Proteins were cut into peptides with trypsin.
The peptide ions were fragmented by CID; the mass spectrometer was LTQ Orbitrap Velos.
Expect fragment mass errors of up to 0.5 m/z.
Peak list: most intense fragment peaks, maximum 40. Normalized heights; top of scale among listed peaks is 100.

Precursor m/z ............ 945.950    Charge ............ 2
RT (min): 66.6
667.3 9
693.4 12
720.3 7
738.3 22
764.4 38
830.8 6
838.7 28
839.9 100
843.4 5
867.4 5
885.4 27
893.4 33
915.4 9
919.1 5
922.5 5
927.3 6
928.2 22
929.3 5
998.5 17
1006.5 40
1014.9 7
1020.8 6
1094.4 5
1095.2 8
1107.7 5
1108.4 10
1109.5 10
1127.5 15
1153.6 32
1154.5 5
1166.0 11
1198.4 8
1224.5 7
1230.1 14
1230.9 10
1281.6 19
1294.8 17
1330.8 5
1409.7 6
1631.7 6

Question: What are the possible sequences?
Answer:
* (pyro)-QTPGDQGAFLEANDGFLK 99%

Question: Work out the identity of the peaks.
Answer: 693.4: y6 | 764.4: y7 | 893.4: y8 | 1006.5: y9 | 1153.6: y10 | 1224.5: y11 | 1281.6: y12 | 839.9: y16++ | 667.3: b7 | 738.3: b8 | 885.4: b9 | 998.5: b10 | 1127.5: b11 | 1198.4: b12 | 1631.7: b16 | 720.3: b8-H2O | 867.4: b9-H2O | 1154.5: y10 M+1